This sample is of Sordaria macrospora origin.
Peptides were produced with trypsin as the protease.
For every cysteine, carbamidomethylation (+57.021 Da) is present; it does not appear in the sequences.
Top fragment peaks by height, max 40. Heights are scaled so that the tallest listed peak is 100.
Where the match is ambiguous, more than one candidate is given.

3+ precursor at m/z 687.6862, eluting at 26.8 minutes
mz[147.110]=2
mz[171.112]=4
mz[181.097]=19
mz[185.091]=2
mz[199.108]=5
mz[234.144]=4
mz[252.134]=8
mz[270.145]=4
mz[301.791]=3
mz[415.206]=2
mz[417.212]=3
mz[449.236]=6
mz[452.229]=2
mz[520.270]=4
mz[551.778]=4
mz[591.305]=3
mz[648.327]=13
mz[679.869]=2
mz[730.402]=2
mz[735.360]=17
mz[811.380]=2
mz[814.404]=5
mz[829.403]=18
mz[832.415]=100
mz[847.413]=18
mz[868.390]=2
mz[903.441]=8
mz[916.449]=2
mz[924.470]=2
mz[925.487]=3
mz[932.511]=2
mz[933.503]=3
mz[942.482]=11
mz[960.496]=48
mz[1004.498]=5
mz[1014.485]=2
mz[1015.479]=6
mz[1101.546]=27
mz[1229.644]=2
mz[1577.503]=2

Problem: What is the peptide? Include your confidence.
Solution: KGSIADSSTLPTAPSGAASQSK
Conf.: 99%

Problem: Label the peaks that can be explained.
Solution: 147.11 (y1), 234.14 (y2), 449.24 (y4), 520.27 (y5), 591.31 (y6), 648.33 (y7), 735.36 (y8), 832.42 (y9), 903.44 (y10), 452.23 (y10++), 1004.50 (y11), 1101.55 (y12), 847.41 (b9), 960.50 (b10), 1229.64 (b13), 814.40 (y9-H2O), 829.40 (b9-H2O), 415.21 (b9-H2O++), 942.48 (b10-H2O), 171.11 (int PT-CO), 181.10 (int PT-H2O), 185.09 (int PS), 199.11 (int PT), 252.13 (int PTA-H2O), 270.15 (int PTA)

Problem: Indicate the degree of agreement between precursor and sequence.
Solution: Theoretical m/z = 687.6868, thus error = -0.9 ppm.

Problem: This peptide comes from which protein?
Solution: S-adenosylmethionine-dependent methyltransferase-like protein (SMACR_01917, A0A8S8ZDW9), residues 409 to 430.